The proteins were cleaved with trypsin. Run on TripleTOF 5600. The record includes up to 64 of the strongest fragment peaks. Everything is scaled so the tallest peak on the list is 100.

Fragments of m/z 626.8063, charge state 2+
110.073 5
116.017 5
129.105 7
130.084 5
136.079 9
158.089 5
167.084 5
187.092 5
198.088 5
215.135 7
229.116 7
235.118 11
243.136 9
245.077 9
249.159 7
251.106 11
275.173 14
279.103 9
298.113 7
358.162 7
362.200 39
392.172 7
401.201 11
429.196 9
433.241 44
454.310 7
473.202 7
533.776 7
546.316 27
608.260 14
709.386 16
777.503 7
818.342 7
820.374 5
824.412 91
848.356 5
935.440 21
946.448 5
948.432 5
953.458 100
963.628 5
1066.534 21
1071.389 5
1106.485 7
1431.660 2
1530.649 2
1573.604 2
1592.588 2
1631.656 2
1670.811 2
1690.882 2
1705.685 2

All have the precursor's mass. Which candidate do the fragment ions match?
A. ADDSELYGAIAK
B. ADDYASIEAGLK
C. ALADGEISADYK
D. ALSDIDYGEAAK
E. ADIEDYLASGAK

E, peptide ADIEDYLASGAK. Count of matched b and y ions: 3 for A, 3 for B, 1 for C, 1 for D and 12 for E.

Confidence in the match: 0.99
Matched peaks:
130.084 → y1-NH3
136.079 → immonium Y
229.116 → internal-DI
245.077 → internal-ED
275.173 → y3
358.162 → internal-DIE
362.200 → y4
401.201 → a4
429.196 → b4
433.241 → y5
533.776 → y10++
546.316 → y6
709.386 → y7
820.374 → b7
824.412 → y8
935.440 → y9-H2O
953.458 → y9
1066.534 → y10
1106.485 → b11